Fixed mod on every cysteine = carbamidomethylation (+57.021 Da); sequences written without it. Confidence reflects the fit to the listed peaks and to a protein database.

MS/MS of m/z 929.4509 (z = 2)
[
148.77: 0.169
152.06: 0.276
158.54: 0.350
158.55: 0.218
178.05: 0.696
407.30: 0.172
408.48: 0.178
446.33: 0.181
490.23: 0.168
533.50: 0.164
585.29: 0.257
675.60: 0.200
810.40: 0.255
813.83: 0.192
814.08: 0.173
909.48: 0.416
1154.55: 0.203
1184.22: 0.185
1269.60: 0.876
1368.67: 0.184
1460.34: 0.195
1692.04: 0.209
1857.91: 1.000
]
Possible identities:
1. FVNEVDSSAVYVNASTR (90%)
Formula: C80H124N22O29
Theoretical neutral mass: 1856.8905 Da
Intensity explained: 27%
Bond coverage: 4 of 16
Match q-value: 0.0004
Protein match: Gamma-glutamyl phosphate reductase (proA, Q8X7N4)
Position in protein: 355-371
Species: Escherichia coli
Neutral mass: 1856.887 Da
Order not fixed by the main ion series: F1-E4, D6-A9, Y11-R17
Fragment ions: b4+ = 490.23 | y7+ = 810.40 | y8+ = 909.48 | y12+ = 1269.60 | y13+ = 1368.67

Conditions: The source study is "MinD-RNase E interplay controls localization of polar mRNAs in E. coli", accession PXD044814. This one is from Escherichia coli. Experimental condition: strain: chi1488 (minicell-producing); material: minicells (cell poles); extract: anti-GFP pull-down of MS2-GFP-bound RNA, on-bead tryptic digest. Digestion of the proteins employed trypsin. Tandem mass spectra were obtained on Q Exactive Plus. Peaks come from MaxQuant's processed lists, in which most multiply charged fragments are given as 1+.